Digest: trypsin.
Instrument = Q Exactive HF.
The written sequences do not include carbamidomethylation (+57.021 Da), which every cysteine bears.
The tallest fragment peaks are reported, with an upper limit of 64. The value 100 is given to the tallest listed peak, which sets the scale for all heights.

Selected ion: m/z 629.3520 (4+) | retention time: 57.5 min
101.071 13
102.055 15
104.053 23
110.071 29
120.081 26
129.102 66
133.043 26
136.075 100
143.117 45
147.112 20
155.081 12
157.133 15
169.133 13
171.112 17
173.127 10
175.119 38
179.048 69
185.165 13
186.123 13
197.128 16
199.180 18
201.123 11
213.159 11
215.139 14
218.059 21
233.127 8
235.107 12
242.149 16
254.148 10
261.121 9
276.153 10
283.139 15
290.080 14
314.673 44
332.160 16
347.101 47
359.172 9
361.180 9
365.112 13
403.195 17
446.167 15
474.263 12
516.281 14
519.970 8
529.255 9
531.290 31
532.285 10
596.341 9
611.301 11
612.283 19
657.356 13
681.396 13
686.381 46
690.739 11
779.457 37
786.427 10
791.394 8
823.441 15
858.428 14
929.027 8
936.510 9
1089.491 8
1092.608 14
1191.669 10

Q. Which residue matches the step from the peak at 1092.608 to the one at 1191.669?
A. The gap is 99.061, which matches valine (V), residue mass 99.068.

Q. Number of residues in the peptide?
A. It has 24 residues.

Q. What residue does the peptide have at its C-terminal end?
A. Arginine, symbol R.

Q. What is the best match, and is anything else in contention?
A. CGEVIVNGKPVGIVGVLHPDVISR, probability 0.99

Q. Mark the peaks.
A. 347.101 b3 | 686.381 y6 | 175.119 y1 | 779.457 y15(2+) | 110.071 immonium H | 133.043 a1 | 218.059 b2 | 823.441 y7 | 446.167 b4 | 102.055 immonium E | 1092.608 y10 | 681.396 y13(2+) | 1191.669 y11 | 254.148 internal PVG | 936.510 y8 | 596.341 y11(2+) | 929.027 y18(2+) | 519.970 y15(3+)

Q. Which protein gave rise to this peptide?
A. Phenylalanine--tRNA ligase beta subunit (LOC116300149, A0A6P8IBR1, Actinia tenebrosa), residues 546 to 569.